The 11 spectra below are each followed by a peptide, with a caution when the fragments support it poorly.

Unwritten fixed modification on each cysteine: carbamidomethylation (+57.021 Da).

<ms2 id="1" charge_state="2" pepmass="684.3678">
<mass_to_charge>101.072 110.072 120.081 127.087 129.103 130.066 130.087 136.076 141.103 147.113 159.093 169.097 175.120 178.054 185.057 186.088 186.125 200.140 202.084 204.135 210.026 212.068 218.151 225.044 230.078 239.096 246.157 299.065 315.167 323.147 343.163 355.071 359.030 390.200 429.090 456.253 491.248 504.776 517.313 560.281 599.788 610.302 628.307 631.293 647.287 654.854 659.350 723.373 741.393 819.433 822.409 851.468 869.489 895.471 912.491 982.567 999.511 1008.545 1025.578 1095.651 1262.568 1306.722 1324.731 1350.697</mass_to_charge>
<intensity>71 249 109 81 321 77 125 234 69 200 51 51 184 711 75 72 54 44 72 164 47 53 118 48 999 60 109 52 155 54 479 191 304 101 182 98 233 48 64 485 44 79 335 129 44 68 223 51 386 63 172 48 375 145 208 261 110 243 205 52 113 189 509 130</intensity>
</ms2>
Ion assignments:
147.113  y1
204.135  y2
390.200  y4
491.248  y5
628.307  y6
741.393  y7
912.491  y8
1025.578  y9
230.078  b2
343.163  b3
129.103  y1-H2O
130.087  y1-NH3
186.125  y2-H2O
610.302  y6-H2O
895.471  y8-NH3
1008.545  y9-NH3
504.776  y9-NH3^2+
212.068  b2-H2O
202.084  a2
315.167  a3
110.072  imm H
First choice: DNIIK[Carbamyl]LHTGEGK
Chance of being right: 90%
Close rivals: none
PTMs: carbamylation on K5
Precursor mass error: +0.4 ppm
Explained intensity: 44%
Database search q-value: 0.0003
Stretches of unproven order: D1-N2, G9-E10

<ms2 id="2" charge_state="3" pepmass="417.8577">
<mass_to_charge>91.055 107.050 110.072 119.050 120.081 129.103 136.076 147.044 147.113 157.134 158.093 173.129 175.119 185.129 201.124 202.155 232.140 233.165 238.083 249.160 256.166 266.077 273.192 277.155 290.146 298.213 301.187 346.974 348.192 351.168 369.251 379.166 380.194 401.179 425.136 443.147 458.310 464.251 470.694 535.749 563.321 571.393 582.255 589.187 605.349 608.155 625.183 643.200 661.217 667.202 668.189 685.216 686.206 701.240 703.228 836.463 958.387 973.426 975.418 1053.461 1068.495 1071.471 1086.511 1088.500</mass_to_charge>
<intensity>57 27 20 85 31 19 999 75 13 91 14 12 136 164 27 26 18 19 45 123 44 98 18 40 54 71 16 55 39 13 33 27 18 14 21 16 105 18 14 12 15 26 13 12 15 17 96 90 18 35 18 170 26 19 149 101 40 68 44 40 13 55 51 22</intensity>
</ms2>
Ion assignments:
175.119  y1
290.146  y2
443.147  y3
975.418  y8
1088.500  y9
277.155  b2
348.192  b3
158.093  y1-NH3
425.136  y3-H2O
589.187  y4-NH3
703.228  y5-NH3
958.387  y8-NH3
1071.471  y9-NH3
535.749  y9-H2O^2+
249.160  a2
157.134  int. LA-CO
185.129  int. LA
256.166  int. AIA
298.213  int. LAI
369.251  int. LAIA
136.076  imm Y
First choice: YLAIANYEDR with an aluminium ion in place of three protons (+23.958 Da); the site is not settled
Chance of being right: 90%
Close rivals: none

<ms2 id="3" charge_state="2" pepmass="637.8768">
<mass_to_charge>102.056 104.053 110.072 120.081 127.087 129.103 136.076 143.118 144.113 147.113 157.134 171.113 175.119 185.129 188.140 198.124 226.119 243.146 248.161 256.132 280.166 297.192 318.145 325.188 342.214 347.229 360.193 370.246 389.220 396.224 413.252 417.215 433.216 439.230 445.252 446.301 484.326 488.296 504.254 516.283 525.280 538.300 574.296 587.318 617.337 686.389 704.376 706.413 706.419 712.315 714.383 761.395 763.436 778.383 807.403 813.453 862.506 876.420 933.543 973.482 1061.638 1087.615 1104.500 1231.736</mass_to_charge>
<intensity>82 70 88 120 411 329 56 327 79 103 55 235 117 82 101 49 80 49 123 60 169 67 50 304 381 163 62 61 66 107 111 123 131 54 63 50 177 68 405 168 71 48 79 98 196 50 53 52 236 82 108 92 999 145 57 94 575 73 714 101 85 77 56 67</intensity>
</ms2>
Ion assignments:
147.113  y1
248.161  y2
347.229  y3
446.301  y4
706.413  y6
763.436  y7
862.506  y8
933.543  y9
171.113  b2
342.214  b3
413.252  b4
129.103  y1-H2O
1087.615  y10-NH3
325.188  b3-NH3
396.224  b4-NH3
143.118  a2
243.146  int. K[Carbamyl]A
318.145  int. GPY
360.193  int. PYV
417.215  int. VGPY
136.076  imm Y
First choice: GLK[Carbamyl]AVGPYVVTK
Chance of being right: 90%
Close rivals: none
PTMs: carbamylation on K3
Precursor mass error: -0.3 ppm
Explained intensity: 52%
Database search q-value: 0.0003
Stretches of unproven order: G1-L2, P7-Y8

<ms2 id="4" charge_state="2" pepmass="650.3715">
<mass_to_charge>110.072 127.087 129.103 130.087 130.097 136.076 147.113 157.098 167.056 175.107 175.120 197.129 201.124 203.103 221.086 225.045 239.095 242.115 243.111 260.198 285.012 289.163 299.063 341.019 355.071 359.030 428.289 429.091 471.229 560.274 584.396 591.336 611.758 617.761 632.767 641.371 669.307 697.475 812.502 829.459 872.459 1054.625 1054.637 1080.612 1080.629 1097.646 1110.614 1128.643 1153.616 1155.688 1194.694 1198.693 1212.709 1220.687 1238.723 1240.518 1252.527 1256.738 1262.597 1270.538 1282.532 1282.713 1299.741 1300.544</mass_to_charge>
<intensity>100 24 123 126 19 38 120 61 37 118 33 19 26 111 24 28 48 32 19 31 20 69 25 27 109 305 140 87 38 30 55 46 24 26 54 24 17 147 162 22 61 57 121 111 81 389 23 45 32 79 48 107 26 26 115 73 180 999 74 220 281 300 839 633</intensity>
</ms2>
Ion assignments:
147.113  y1
260.198  y2
428.289  y4
584.396  y5
697.475  y6
812.502  y7
1097.646  y10
1198.693  y11
203.103  b2
872.459  b8
129.103  y1-H2O
130.087  y1-NH3
1080.612  y10-NH3
591.336  y11-NH3^2+
242.115  b3-H2O
175.107  a2
641.371  p-H2O^2+
1299.741  p
First choice: TTGGK[Carbamyl]DLRPALK
Chance of being right: 85%
Close rivals: another sequence or form (prob. 15%)
PTMs: carbamylation on K5
Precursor mass error: -1.7 ppm
Explained intensity: 37%
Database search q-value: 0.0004
Stretches of unproven order: G3-K5, P9-A10

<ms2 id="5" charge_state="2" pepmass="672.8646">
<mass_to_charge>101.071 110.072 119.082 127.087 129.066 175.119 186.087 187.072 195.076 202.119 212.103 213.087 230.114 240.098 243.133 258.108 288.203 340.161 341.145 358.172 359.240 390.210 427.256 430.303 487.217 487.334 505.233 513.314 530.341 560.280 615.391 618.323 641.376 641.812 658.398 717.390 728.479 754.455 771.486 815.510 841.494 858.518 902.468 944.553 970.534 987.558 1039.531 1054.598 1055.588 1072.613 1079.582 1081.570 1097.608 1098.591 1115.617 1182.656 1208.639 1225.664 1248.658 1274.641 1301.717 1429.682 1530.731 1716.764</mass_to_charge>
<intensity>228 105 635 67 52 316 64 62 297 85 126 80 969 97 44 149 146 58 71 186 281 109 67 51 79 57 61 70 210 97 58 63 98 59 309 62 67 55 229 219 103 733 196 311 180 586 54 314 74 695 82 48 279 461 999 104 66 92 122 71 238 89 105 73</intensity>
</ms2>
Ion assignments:
175.119  y1
288.203  y2
359.240  y3
530.341  y4
658.398  y5
771.486  y6
858.518  y7
987.558  y8
1115.617  y9
230.114  b2
358.172  b3
487.217  b4
513.314  y4-NH3
641.376  y5-NH3
754.455  y6-NH3
841.494  y7-NH3
970.534  y8-NH3
1097.608  y9-H2O
1098.591  y9-NH3
1225.664  y10-H2O
212.103  b2-H2O
213.087  b2-NH3
340.161  b3-H2O
341.145  b3-NH3
202.119  a2
240.098  int. QE-H2O
258.108  int. QE
101.071  imm Q
First choice: TQQESLQK[Carbamyl]ALR
Chance of being right: 90%
Close rivals: none
PTMs: carbamylation on K8
Precursor mass error: -0.8 ppm
Explained intensity: 60%
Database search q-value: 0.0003
Stretches of unproven order: T1-Q2

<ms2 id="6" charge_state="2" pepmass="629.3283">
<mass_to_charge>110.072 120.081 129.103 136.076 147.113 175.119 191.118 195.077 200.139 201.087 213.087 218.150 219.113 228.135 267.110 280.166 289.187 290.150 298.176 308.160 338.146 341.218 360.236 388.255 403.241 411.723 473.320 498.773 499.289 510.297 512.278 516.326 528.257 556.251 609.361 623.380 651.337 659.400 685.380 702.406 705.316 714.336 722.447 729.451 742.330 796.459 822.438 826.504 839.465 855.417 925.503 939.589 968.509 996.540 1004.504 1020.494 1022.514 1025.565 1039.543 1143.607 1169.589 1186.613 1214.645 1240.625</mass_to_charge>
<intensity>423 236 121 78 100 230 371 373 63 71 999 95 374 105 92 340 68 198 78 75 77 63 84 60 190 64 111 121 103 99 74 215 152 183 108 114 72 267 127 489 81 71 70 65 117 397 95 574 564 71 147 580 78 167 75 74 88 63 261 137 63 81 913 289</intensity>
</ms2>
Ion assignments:
175.119  y1
403.241  y3
516.326  y4
702.406  y5
839.465  y6
968.509  y7
1039.543  y8
1186.613  y9
219.113  b2
290.150  b3
556.251  b5
742.330  b6
855.417  b7
685.380  y5-NH3
822.438  y6-NH3
411.723  y6-NH3^2+
1022.514  y8-NH3
1169.589  y9-NH3
191.118  a2
528.257  a5
714.336  a6
338.146  int. AEH
110.072  imm H
120.081  imm F
First choice: AFAEHWLGK[Carbamyl]R
Chance of being right: 90%
Close rivals: none
PTMs: carbamylation on K9
Precursor mass error: +0.5 ppm
Explained intensity: 39%
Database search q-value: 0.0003
Stretches of unproven order: G8-K9

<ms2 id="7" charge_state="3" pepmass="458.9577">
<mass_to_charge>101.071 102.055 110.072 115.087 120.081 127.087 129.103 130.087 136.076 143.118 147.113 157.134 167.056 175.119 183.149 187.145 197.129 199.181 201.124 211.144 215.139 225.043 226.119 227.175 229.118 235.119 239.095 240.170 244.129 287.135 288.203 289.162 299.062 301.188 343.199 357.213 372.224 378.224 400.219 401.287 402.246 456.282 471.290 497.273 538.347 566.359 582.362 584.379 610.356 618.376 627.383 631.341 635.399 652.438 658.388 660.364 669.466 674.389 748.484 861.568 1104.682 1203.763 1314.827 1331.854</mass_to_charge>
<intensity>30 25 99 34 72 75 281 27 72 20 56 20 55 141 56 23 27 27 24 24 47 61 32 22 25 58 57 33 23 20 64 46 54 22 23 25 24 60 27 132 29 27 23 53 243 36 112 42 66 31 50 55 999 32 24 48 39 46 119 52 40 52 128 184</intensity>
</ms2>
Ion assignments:
175.119  y1
288.203  y2
401.287  y3
538.347  y4
635.399  y5
748.484  y6
861.568  y7
343.199  b3
627.383  b5
618.376  y5-NH3
211.144  b2-NH3
497.273  b4-NH3
610.356  b5-NH3
199.181  int. II-CO
227.175  int. II
235.119  int. PH
287.135  int. DK[Carbamyl]
400.219  int. DK[Carbamyl]I
110.072  imm H
First choice: KVDK[Carbamyl]IIPHLLR
Chance of being right: 90%
Close rivals: none
PTMs: carbamylation on K4
Precursor mass error: +0.4 ppm
Explained intensity: 49%
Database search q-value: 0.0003
Stretches of unproven order: K1-D3

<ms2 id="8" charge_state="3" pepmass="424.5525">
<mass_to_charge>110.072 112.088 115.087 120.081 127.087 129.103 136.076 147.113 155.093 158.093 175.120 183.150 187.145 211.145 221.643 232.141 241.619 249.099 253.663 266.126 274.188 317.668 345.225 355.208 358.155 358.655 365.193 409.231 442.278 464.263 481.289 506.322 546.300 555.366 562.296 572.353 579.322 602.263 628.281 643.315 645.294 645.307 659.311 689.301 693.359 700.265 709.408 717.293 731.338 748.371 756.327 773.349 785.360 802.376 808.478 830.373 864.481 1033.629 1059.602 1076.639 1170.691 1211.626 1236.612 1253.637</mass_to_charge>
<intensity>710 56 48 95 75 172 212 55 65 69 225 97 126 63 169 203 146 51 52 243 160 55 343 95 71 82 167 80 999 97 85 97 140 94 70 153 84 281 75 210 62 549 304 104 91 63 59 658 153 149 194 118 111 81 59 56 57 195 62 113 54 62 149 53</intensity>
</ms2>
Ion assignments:
175.120  y1
232.141  y2
345.225  y3
442.278  y4
221.643  y4^2+
555.366  y5
266.126  b2
365.193  b3
464.263  b4
717.293  b6
830.373  b7
158.093  y1-NH3
249.099  b2-NH3
700.265  b6-NH3
689.301  a6
802.376  a7
183.150  int. LP-CO
211.145  int. LP
110.072  imm H
112.088  imm R-NH3
First choice: HQVVNDLPLGR, carrying an aluminium ion in place of three protons (+23.958 Da) at an undetermined site
Chance of being right: 90%
Close rivals: none

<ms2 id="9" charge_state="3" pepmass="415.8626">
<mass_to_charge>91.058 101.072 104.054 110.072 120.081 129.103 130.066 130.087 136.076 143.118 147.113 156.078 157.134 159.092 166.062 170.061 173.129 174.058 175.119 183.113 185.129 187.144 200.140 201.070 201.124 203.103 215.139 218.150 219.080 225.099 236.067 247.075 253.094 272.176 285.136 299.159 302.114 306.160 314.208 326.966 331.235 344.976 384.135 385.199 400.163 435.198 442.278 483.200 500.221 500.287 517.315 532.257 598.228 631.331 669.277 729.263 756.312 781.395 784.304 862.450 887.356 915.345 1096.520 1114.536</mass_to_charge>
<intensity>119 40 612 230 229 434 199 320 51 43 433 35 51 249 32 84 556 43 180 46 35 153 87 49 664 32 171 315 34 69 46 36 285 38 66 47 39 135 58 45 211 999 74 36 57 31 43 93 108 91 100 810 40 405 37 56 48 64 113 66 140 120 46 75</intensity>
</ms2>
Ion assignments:
147.113  y1
218.150  y2
331.235  y3
517.315  y4
862.450  y7
1114.536  y9
247.075  b2
384.135  b3
483.200  b4
915.345  b7
129.103  y1-H2O
130.087  y1-NH3
200.140  y2-H2O
201.124  y2-NH3
314.208  y3-NH3
500.287  y4-NH3
1096.520  y9-H2O
219.080  a2
887.356  a7
104.054  imm M
110.072  imm H
159.092  imm W
First choice: MDHVMDWLAK
Chance of being right: 75%
Close rivals: another sequence or form (prob. 25%)

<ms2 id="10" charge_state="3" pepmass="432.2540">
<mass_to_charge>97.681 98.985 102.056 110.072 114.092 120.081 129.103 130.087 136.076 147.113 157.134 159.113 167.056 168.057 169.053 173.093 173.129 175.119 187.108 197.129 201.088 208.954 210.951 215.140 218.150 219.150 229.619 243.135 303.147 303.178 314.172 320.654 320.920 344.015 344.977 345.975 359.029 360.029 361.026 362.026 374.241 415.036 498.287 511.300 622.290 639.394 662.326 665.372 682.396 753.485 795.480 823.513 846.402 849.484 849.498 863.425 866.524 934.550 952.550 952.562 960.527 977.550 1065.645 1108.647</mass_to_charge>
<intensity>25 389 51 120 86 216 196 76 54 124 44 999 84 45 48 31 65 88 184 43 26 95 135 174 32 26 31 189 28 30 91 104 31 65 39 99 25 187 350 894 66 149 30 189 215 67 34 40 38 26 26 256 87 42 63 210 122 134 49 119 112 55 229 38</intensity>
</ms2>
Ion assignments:
147.113  y1
159.113  y3^2+
374.241  y4
511.300  y5
682.396  y6
795.480  y7
866.524  y8
498.287  y9^2+
1108.647  y10
187.108  b2
129.103  y1-H2O
130.087  y1-NH3
665.372  y6-NH3
849.498  y8-NH3
977.550  y9-H2O
960.527  b9-H2O
314.172  int. IEA
102.056  imm E
110.072  imm H
First choice: SVIEALK[Carbamyl]HGGLK
Chance of being right: 85%
Close rivals: another sequence or form (prob. 15%)
PTMs: carbamylation on K7
Precursor mass error: -0.2 ppm
Explained intensity: 33%
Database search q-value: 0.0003
Stretches of unproven order: S1-V2, G10-L11

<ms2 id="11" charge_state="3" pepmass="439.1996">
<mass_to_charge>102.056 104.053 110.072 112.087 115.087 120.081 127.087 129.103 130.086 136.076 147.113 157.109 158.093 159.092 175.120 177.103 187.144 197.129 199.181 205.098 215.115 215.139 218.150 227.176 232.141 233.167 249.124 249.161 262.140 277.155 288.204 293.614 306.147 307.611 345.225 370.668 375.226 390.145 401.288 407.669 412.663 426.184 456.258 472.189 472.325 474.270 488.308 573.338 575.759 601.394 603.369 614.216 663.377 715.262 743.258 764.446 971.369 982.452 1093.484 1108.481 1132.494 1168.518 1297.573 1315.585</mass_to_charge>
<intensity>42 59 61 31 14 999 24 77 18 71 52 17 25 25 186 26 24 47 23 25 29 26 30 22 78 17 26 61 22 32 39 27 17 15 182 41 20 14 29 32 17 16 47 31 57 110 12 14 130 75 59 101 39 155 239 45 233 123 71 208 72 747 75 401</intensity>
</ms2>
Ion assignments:
175.120  y1
232.141  y2
345.225  y3
474.270  y4
573.338  y5
982.452  y8
1168.518  y10
205.098  b2
614.216  b5
743.258  b6
971.369  b8
157.109  y1-H2O
158.093  y1-NH3
215.115  y2-NH3
456.258  y4-H2O
426.184  y7-H2O^2+
1093.484  y9-H2O
575.759  y10-H2O^2+
177.103  a2
306.147  a3
715.262  a6
1315.585  p
102.056  imm E
112.087  imm R-NH3
120.081  imm F
First choice: FGEIEEVELGR + a calcium ion in place of two protons (+37.947 Da) (site open)
Chance of being right: 90%
Close rivals: none

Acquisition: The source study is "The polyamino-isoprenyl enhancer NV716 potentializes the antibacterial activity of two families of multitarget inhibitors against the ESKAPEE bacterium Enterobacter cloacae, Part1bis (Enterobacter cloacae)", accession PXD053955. organism=Enterobacter cloacae. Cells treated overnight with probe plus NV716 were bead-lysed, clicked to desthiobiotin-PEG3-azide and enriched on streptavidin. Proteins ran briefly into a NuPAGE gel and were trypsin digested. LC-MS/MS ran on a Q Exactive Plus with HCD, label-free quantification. The digesting enzyme was trypsin. Source instrument: Q Exactive Plus. Fragment peaks have been charge-reduced to 1+ wherever their charge could be determined.